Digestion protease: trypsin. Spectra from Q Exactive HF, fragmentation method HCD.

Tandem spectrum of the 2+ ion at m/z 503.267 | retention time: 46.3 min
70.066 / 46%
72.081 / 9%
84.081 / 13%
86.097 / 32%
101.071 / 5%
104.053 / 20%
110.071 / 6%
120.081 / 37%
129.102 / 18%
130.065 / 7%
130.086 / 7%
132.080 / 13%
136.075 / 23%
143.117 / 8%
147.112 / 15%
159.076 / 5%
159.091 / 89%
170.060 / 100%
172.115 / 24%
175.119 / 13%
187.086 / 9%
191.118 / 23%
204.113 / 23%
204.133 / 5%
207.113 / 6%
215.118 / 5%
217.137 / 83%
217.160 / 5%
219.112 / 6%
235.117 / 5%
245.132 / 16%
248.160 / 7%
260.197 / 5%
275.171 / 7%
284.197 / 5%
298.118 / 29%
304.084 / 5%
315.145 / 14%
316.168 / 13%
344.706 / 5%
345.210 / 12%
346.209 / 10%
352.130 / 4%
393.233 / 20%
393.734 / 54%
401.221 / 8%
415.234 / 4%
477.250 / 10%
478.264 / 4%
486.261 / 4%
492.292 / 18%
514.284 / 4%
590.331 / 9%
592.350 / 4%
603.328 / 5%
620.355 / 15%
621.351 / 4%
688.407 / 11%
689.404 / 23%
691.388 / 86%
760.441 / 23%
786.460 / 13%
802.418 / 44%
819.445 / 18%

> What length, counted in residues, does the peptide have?
Length: 8 residues.

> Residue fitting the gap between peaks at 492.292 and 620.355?
The distance between the peaks is 128.063, which fits the residue mass of glutamine (Q), 128.059.

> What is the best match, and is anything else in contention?
WQAQFGLR
Assignment confidence: 0.99

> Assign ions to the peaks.
86.097,immonium L/I
101.071,immonium Q
120.081,immonium F
159.091,immonium W
175.119,y1+
298.118,b2-NH3+
315.145,b2+
492.292,y4+
603.328,y5-NH3+
620.355,y5+
691.388,y6+
802.418,y7-NH3+
819.445,y7+
Likely co-fragmented peptide: MIAVIMAAGK, charge 2, m/z 502.78; its peaks: y1+ 147.112, y2+ 204.133, b2+ 245.132, y3+ 275.171, b3+ 316.168, y4+ 346.209, b4+ 415.234, y5+ 477.250, y6+ 590.331, y7+ 689.404, y8+ 760.441